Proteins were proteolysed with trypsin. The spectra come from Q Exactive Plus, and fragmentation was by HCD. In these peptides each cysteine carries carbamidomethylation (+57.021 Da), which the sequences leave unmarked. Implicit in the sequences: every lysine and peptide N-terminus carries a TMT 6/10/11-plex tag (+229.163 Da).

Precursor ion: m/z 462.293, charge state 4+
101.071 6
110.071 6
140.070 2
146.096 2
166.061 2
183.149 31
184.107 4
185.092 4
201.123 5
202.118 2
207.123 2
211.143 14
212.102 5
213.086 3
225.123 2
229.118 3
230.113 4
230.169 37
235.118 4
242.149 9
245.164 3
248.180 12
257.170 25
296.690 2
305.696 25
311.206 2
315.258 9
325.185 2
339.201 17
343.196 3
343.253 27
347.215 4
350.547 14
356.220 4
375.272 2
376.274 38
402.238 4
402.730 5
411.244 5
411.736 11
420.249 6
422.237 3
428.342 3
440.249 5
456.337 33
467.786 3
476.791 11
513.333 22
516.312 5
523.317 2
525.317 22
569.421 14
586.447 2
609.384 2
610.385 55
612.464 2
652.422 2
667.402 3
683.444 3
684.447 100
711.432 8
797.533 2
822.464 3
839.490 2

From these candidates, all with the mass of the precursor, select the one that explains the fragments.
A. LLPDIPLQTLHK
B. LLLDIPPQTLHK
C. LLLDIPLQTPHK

Answer: C (LLLDIPLQTPHK). The b and y ions that match come to 5 for A, 11 for B and 17 for C.

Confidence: firm, 99%
Interpreted peaks:
- Imm-Q, 101.07
- Imm-H, 110.07
- int(IP-CO), 183.15
- int(LD-CO), 201.12
- int(QT-CO), 202.12
- int(PH-CO), 207.12
- int(IP), 211.14
- int(QT-H2O), 212.10
- int(LD), 229.12
- int(QT), 230.11
- intact tag, 230.17
- int(PH), 235.12
- int(LQ), 242.15
- y(2) 2+, 257.17
- y(3) 2+, 305.70
- a(1), 315.26
- int(LQT-H2O), 325.19
- int(PLQ), 339.20
- int(LQT), 343.20
- b(1), 343.25
- y(4)-H2O 2+, 347.22
- y(7) 3+, 350.55
- y(4) 2+, 356.22
- y(1), 376.27
- y(5)-H2O 2+, 411.24
- y(5)-NH3 2+, 411.74
- y(5) 2+, 420.25
- a(2), 428.34
- int(PLQT), 440.25
- b(2), 456.34
- y(6)-H2O 2+, 467.79
- y(6) 2+, 476.79
- y(2), 513.33
- y(7)-H2O 2+, 516.31
- y(7) 2+, 525.32
- b(3), 569.42
- y(3), 610.39
- b(4), 684.45
- y(4), 711.43
- b(5), 797.53
- y(5)-NH3, 822.46
- y(5), 839.49